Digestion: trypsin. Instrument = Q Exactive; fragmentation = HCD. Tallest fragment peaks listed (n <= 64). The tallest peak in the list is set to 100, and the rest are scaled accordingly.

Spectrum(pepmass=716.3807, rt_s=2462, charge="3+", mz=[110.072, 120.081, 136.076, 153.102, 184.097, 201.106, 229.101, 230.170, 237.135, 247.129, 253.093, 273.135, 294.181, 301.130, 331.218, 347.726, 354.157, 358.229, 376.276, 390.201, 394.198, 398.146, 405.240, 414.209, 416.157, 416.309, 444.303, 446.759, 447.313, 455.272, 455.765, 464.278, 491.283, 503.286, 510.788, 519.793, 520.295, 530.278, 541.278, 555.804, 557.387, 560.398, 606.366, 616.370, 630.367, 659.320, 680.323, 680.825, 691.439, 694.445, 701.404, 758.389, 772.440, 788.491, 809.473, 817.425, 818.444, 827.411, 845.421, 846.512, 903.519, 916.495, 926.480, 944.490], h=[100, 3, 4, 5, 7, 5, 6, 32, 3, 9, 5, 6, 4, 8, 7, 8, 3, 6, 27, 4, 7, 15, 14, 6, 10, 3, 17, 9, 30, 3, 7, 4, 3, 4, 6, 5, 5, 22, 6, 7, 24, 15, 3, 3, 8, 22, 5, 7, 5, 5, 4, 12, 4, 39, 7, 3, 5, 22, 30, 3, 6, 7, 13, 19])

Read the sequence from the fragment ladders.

The 3+ precursor ion, m/z 716.3807, has neutral mass 2146.120 Da.

y-ion ladder, read starting at the C-terminus, from H2O plus a proton (19.018):
y1 376.276: +357.258 = K(+229.16)
y2 447.313: +71.037 = A
y3 560.398: +113.085 = L/I
y4 691.439: +131.041 = M
y5 788.491: +97.052 = P
y6 903.519: +115.028 = D
Spacing between the final y ion and MH+: 1243.61 = residues not identified by this step

With a proton (1.007) as the starting point, the b ladder from the N-terminus reads:
b1 358.229: +357.222 = Q with the terminal +229.16
b3 530.278: +172.049 = a gap consistent with D + G
b4 659.320: +129.042 = E
b5 758.389: +99.069 = V
b6 845.421: +87.032 = S
b7 944.490: +99.069 = V

Given the precursor mass, the b ion at 944.490 and the y ion at 903.519 break bonds that are 300.13 apart: a gap consistent with H + Y, or N + W

From these steps alone: [TMT6plex]-Q[172.049]EVSV[300.13]DPMLAK[TMT6plex]. I and L are not distinguished.

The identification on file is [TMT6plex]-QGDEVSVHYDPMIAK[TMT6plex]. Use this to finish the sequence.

Gap 172.049 -> GD (172.048)
Gap 300.13 -> HY (300.122)
Total: 2146.113 Da calculated, 2146.120 Da from the precursor.

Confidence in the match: firm
Marked peaks:
m/z 110.072: imm H
m/z 788.491: y5
m/z 230.170: intact tag
m/z 447.313: y2
m/z 845.421: b6
m/z 376.276: y1
m/z 659.320: b4
m/z 827.411: b6-H2O
m/z 530.278: b3
m/z 944.490: b7
m/z 560.398: y3
m/z 926.480: b7-H2O
m/z 758.389: b5
m/z 416.157: HYD internal
m/z 301.130: HY internal
m/z 680.825: b10²⁺ iso1
m/z 916.495: a7
m/z 273.135: HY-CO internal
m/z 358.229: b1
m/z 541.278: b8²⁺
m/z 229.101: PM internal
m/z 903.519: y6
m/z 680.323: b10²⁺
m/z 691.439: y4
m/z 201.106: PM-CO internal
m/z 136.076: imm Y
m/z 237.135: VH internal
m/z 817.425: a6